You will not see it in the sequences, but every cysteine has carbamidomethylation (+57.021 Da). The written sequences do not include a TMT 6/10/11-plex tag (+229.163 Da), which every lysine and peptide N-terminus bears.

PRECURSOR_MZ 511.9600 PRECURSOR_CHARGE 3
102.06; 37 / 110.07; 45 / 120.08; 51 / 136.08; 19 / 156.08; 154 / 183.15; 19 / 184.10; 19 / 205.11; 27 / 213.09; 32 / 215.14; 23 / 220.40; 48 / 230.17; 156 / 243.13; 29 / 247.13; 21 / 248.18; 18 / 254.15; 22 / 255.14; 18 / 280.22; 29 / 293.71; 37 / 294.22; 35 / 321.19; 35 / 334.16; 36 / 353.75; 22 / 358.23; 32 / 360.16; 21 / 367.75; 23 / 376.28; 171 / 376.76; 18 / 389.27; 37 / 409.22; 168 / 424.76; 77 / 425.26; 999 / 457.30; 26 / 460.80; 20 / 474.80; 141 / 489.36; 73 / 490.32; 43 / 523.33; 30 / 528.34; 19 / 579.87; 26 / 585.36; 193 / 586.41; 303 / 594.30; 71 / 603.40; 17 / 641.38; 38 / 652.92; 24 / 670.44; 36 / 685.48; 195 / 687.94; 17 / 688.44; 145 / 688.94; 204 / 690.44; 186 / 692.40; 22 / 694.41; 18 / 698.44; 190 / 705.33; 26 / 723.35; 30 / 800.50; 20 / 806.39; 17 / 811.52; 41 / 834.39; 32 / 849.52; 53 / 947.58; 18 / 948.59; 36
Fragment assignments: 156.08 y1, 255.14 y2, 409.22 y4, 205.11 y4++, 594.30 y7, 723.35 y8, 358.23 b1, 457.30 b2, 528.34 b3, 585.36 b4, 698.44 b5, 811.52 b6, 705.33 y8-H2O, 670.44 a5, 254.15 internal-PGV, 102.06 imm(E), 110.07 imm(H), 230.17 cleaved tag
Candidate peptides:
* QVAGLLEGGAPGVH [confident, 99%]
Mods: only the fixed ones
Chemical formula: C65[13C]4H113N18[15N]O20
Calculated monoisotopic mass: 1532.8514 Da
Matched intensity: 27%
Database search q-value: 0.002
Source protein: Methylenetetrahydrofolate reductase (metF, A0A6P1ZMM6)
Position in protein: 266-279
Protein's organism: Oceanidesulfovibrio marinus
Observed mass: 1532.858 Da
Order taken from the database: G8-A10, P11-G12

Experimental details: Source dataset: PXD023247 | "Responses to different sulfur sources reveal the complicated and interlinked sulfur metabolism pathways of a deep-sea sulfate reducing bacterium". Sample species: Oceanidesulfovibrio marinus. The protease used was trypsin. These are HCD spectra acquired on Q Exactive Plus.